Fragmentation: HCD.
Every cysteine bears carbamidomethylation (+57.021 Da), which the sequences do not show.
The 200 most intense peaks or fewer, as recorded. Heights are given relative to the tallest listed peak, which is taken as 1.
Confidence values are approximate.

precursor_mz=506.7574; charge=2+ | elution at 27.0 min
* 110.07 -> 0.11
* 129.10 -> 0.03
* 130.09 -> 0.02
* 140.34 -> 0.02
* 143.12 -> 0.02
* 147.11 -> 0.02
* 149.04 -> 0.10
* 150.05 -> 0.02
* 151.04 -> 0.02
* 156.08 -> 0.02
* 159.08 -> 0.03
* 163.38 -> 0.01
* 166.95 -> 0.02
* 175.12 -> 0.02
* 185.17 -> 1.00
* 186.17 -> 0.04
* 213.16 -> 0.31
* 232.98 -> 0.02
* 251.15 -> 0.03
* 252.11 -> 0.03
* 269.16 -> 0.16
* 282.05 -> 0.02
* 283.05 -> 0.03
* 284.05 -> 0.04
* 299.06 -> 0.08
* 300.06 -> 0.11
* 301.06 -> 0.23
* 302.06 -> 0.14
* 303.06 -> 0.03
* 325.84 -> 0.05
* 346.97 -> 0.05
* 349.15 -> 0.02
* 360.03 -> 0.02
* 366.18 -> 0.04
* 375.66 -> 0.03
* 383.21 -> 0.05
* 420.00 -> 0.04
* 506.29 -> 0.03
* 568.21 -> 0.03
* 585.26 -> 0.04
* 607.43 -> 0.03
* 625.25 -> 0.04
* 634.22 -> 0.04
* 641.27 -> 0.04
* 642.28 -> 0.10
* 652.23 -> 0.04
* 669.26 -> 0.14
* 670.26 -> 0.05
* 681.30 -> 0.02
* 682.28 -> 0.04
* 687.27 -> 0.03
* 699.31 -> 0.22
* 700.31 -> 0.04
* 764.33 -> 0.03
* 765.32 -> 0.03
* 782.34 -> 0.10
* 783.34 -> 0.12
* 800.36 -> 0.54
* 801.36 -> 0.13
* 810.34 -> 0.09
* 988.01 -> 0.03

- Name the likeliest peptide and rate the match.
  IVTGGSDNHL
Match probability: 99%
Other candidates: none in contention

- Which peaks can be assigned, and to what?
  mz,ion
269.16,y2
383.21,y3
585.26,y5
642.28,y6
699.31,y7
800.36,y8
213.16,b2
251.15,y2-H2O
366.18,y3-NH3
625.25,y6-NH3
681.30,y7-H2O
682.28,y7-NH3
782.34,y8-H2O
185.17,a2
159.08,internal TG
252.11,internal NH
110.07,Imm-H
186.17,a2 isotope
700.31,y7 isotope
801.36,y8 isotope